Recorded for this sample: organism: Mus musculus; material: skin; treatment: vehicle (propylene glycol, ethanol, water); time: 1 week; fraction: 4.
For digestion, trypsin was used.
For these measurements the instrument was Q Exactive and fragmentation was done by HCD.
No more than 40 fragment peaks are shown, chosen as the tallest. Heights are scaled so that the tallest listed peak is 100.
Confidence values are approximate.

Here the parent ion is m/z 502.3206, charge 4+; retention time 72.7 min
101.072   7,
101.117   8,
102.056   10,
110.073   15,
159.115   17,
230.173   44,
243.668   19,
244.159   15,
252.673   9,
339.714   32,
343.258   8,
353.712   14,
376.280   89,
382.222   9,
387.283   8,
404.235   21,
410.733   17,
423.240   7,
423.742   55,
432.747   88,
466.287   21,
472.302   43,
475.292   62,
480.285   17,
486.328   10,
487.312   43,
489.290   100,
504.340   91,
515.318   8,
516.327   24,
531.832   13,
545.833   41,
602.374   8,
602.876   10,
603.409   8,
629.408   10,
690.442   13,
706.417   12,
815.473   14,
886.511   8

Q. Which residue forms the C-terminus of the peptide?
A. Residue: lysine (K).

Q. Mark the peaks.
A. y1 +K[TMT6plex] 376.280 | y2 +Q 504.340 | y2²⁺ 252.673 | y3 +V 603.409 | y4 +S 690.442 | b1 +[TMT6plex]-I 343.258 | b2 +E 472.302 | b4 +PH 706.417 | b4²⁺ 353.712 | b5²⁺ +T 404.235 | b6²⁺ +G 432.747 | b7²⁺ +L 489.290 | b8²⁺ +L 545.833 | b9²⁺ +L 602.374 | y2-H2O 486.328 | y2-NH3 487.312 | y2-NH3²⁺ 244.159 | b6-H2O²⁺ 423.742 | b7-H2O²⁺ 480.285 | Q immonium 101.072 | E immonium 102.056 | H immonium 110.073 | intact tag 230.173 | b9²⁺+i 602.876

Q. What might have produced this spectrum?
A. [TMT6plex]-IEPHTGLLLLSVQK[TMT6plex], probability 0.99

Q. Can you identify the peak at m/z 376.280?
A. The peak at m/z 376.280 is assigned to y1, which represents the last residue (K), charge 1+.

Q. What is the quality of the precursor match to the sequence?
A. The theoretical m/z is 502.3158, which gives an error of +9.5 ppm.